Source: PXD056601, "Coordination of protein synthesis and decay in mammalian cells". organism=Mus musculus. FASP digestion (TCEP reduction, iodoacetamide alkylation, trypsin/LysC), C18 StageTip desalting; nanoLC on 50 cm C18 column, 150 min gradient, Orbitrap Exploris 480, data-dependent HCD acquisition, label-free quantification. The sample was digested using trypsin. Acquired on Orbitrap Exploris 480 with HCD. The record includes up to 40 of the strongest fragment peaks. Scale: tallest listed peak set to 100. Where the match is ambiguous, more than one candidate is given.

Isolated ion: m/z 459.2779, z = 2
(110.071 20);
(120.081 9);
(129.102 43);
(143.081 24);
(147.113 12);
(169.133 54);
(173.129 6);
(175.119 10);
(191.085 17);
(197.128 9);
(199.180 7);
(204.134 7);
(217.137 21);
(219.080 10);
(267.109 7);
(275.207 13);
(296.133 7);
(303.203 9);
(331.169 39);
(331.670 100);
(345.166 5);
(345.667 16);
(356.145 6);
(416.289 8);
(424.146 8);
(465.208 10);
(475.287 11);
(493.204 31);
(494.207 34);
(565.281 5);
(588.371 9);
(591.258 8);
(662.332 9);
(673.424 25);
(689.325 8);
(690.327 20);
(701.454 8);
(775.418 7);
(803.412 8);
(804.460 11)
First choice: LMGSILGVK
Reliability: probable, 90%
Modifications: none
Chemical formula: C41H76N10O11S
Calculated monoisotopic mass: 916.5416 Da
Precursor error: -0.4 ppm
Intensity explained: 19%
Cleavages seen: 5 of 8
From protein: Thyroid hormone receptor interactor 11 (Trip11, B2RY51)
Location: 1802-1810
Protein's organism: Mus musculus
Order taken from the database: G3-I5, G7-V8
Annotation:
(110.071 20) ?;
(120.081 9) ?;
(129.102 43) y1-18;
(143.081 24) ?;
(147.113 12) y1;
(169.133 54) ?;
(173.129 6) ?;
(175.119 10) ?;
(191.085 17) ?;
(197.128 9) ?;
(199.180 7) ?;
(204.134 7) ?;
(217.137 21) a2;
(219.080 10) ?;
(267.109 7) ?;
(275.207 13) ?;
(296.133 7) ?;
(303.203 9) y3;
(331.169 39) ?;
(331.670 100) ?;
(345.166 5) ?;
(345.667 16) ?;
(356.145 6) ?;
(416.289 8) y4;
(424.146 8) ?;
(465.208 10) ?;
(475.287 11) ?;
(493.204 31) ?;
(494.207 34) ?;
(565.281 5) ?;
(588.371 9) ?;
(591.258 8) ?;
(662.332 9) ?;
(673.424 25) y7;
(689.325 8) ?;
(690.327 20) ?;
(701.454 8) ?;
(775.418 7) ?;
(803.412 8) ?;
(804.460 11) y8